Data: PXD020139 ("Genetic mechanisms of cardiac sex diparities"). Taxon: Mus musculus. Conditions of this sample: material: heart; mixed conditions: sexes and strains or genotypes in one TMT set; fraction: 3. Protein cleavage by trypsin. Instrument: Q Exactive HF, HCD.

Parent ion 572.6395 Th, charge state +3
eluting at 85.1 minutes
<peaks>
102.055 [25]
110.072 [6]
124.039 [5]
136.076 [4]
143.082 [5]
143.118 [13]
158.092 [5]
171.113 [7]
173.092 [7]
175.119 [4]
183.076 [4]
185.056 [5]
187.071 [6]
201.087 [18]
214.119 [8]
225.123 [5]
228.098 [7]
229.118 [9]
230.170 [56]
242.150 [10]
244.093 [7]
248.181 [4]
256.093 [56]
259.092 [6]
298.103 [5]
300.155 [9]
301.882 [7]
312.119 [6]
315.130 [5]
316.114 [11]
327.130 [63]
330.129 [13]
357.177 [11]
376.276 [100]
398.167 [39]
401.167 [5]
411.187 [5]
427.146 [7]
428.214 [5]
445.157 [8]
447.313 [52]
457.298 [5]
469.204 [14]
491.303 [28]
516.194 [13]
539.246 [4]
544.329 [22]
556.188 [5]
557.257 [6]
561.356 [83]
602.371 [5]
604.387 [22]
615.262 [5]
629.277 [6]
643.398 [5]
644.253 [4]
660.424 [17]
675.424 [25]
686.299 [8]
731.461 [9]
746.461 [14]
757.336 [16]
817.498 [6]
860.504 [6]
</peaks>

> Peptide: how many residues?
The peptide has 14 residues.

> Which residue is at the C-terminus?
Lysine, symbol K.

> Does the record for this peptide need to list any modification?
Yes. Modification entry: a TMT 6/10/11-plex tag on K14.

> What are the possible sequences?
LQDAEEAVEAVNAK(tmt), 0.99

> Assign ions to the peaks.
imm(E) (102.06), b2-NH3 (225.12), cleaved tag (230.17), b2 (242.15), internal-DAE-H2O (298.10), internal-EAV (300.16), internal-AEE-H2O (312.12), internal-QDA (315.13), internal-DAE (316.11), internal-AEE (330.13), b3 (357.18), y1 (376.28), internal-AEEA (401.17), b4-NH3 (411.19), b4 (428.21), internal-DAEE (445.16), y2 (447.31), b5-H2O (539.25), y3-NH3 (544.33), b5 (557.26), y3 (561.36), y4-NH3 (643.40), y4 (660.42), b6 (686.30), y5 (731.46), b7 (757.34), y6 (860.50)

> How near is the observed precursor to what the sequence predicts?
A theoretical m/z of 572.6386 puts the error at +1.5 ppm.

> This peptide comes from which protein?
Myosin-6 (Myh6, Q02566), residues 1399 to 1412; number of other genes with the same peptide: 1.

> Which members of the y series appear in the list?
y1, y2, y3, y4, y5 and y6.